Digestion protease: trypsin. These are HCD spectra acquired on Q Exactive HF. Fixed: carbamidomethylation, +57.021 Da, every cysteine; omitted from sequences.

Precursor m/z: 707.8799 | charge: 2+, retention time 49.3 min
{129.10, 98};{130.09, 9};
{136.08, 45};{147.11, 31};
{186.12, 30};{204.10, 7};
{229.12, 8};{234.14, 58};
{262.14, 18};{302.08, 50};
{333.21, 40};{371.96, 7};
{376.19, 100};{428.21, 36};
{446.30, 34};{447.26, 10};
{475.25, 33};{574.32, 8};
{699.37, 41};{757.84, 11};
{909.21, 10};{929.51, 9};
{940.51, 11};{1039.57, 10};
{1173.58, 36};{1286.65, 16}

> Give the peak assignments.
- y1+ +K, 147.11
- y2+ +D, 262.14
- y3+ +N, 376.19
- y4+ +V, 475.25
- y5+ +V, 574.32
- y8+ +QLN, 929.51
- y10+ +DE, 1173.58
- y11+ +L, 1286.65
- b8+, 940.51
- b9+ +V, 1039.57
- y1-H2O+, 129.10
- y1-NH3+, 130.09
- prec-NH3++, 699.37
- int(LD), 229.12
- int(VVND), 428.21

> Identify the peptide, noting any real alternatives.
KLDEQLNVVNDK
Probability: 0.99

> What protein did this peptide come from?
Serine--tRNA ligase (serS, A0A3Q8CB08, Liquorilactobacillus hordei), residues 85 to 96.

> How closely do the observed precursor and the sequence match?
That is an error of -0.8 ppm, since the calculated m/z is 707.8805.

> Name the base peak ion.
That peak, m/z 376.19, is y3+: the last 3 residues (NDK), charge 1+.

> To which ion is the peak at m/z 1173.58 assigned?
Peak at m/z 1173.58, assigned y10+: the last 10 residues (DEQLNVVNDK), charge 1+.